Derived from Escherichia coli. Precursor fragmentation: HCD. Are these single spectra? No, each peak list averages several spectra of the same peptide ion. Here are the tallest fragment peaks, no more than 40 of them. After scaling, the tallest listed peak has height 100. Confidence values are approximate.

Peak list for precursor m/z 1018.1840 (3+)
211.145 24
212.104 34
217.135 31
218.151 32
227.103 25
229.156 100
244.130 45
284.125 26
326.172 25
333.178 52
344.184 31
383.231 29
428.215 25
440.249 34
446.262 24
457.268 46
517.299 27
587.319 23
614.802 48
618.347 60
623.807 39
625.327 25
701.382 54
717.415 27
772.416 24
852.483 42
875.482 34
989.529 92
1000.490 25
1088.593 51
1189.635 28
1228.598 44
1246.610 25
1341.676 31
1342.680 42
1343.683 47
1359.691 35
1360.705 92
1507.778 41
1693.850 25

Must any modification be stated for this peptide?
Nope.

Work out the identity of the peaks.
y2 at 218.151 | y3 at 333.178 | y4 at 446.262 | y5 at 517.299 | y6 at 618.347 | y7 at 717.415 | y9 at 875.482 | y10 at 989.529 | y11 at 1088.593 | y12 at 1189.635 | y14 at 1360.705 | y15 at 1507.778 | y16 at 1693.850 | b6 at 587.319 | b12 at 1246.610 | b13 at 1359.691 | y14-NH3 at 1343.683 | b12-H2O at 1228.598 | b13-H2O at 1341.676 | b13-NH3 at 1342.680 | a2 at 217.135

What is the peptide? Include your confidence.
PFGATINNTTQTLWFGNTVNSAVTAIDAK (0.99)

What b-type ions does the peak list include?
b6, b12 and b13.